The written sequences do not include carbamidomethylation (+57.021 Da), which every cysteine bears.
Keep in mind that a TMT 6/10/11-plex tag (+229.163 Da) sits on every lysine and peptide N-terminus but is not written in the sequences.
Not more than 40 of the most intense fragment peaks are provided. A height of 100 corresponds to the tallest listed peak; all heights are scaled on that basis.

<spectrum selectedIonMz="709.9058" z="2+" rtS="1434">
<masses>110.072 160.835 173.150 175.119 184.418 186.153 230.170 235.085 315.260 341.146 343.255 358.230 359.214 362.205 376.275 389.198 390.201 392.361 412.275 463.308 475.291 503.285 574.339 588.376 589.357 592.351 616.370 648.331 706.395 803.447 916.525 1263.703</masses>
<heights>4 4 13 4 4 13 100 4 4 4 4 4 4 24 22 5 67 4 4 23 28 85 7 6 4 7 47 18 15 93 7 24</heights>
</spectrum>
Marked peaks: 376.275 [y1] | 463.308 [y2] | 592.351 [y3] | 706.395 [y4] | 803.447 [y5] | 916.525 [y6] | 390.201 [b1] | 503.285 [b2] | 616.370 [b3] | 574.339 [y3-H2O] | 362.205 [a1] | 475.291 [a2] | 588.376 [a3] | 341.146 [PNE internal] | 230.170 [intact tag]
Candidate sequences: {"CLIPNESK": "confident"}
Modified residues: only the fixed ones
Formula: C56[13C]8H109N13[15N]2O18S
Theoretical neutral mass: 1417.8005 Da
Precursor mass error: -2.4 ppm
Matched intensity: 81%
Cleavages seen: 7 of 7
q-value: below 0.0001
Observed mass: 1417.797 Da
Residues whose order the peaks leave open: none

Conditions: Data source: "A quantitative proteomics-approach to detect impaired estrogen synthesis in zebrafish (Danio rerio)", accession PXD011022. The sample was obtained from Danio rerio. Experimental condition: material: testis; time: 21 days exposure. Proteins were proteolysed with trypsin. Tandem mass spectra were obtained on Q Exactive.